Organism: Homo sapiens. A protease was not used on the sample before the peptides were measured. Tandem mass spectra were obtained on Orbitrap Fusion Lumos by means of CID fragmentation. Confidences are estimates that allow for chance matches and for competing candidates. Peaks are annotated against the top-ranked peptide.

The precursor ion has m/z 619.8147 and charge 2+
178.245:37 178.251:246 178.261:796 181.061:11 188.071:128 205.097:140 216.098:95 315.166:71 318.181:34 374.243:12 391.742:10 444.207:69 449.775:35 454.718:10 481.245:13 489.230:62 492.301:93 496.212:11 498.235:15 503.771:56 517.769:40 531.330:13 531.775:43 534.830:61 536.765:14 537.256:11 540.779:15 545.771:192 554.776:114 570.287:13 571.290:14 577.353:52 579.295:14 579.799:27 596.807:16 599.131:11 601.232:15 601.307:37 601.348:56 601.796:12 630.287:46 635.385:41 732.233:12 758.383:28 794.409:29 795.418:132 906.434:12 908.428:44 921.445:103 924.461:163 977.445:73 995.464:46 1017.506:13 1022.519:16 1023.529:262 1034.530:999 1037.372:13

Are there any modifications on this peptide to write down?
No, nothing to report.

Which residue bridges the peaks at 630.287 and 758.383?
The observed gap, 128.096, agrees with the residue mass of lysine (K), 128.095.

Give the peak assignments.
y1 +W (205.097) | y2 +I (318.181) | y3 +Y (481.245) | y5 +WK (795.418) | y6 +E (924.461) | y7 +V (1023.529) | b2 +SQ (216.098) | b3 +V (315.166) | b4 +E (444.207) | b5 +W (630.287) | b6 +K (758.383) | b7 +Y (921.445) | b8 +I (1034.530) | b8(2+) (517.769) | b8-NH3 (1017.506)

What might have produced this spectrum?
1) SQVEWKYIW | near certain, 99%

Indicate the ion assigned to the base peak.
m/z 1034.530 corresponds to b8, i.e. the first 8 residues (SQVEWKYI), charge 1+.

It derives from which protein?
Nuclear envelope integral membrane protein 2 (NEMP2, A6NFY4), residues 59 to 67.

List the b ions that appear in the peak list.
b2, b3, b4, b5, b6, b7 and b8.

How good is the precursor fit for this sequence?
The calculated m/z comes out at 619.8139, for an error of +1.4 ppm.